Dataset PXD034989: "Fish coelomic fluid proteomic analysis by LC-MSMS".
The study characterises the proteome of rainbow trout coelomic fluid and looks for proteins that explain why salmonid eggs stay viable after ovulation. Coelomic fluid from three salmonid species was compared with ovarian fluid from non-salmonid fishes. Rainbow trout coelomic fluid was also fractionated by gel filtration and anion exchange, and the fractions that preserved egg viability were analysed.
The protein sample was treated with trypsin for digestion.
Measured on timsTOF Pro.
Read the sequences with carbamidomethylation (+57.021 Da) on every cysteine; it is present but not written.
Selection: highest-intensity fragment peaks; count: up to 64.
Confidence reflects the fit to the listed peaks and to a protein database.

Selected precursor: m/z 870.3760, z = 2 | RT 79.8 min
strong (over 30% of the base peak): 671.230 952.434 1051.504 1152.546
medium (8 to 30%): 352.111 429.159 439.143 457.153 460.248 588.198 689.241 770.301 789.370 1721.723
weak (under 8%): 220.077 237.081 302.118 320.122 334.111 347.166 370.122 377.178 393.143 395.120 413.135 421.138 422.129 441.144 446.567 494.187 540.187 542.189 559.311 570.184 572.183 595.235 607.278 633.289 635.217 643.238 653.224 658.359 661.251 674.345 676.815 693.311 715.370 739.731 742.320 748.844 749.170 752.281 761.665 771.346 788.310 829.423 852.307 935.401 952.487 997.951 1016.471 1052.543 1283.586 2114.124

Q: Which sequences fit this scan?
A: (pyro)-QTNNM(ox)TVYDDVLDGR, 99%

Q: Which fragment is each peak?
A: 347.166 -> y3, 460.248 -> y4, 559.311 -> y5, 570.184 -> b5-H2O, 588.198 -> b5, 671.230 -> b6-H2O, 674.345 -> y6, 689.241 -> b6, 770.301 -> b7-H2O, 771.346 -> y7-H2O, 788.310 -> b7, 789.370 -> y7, 935.401 -> y8-NH3, 952.434 -> y8, 1051.504 -> y9, 1152.546 -> y10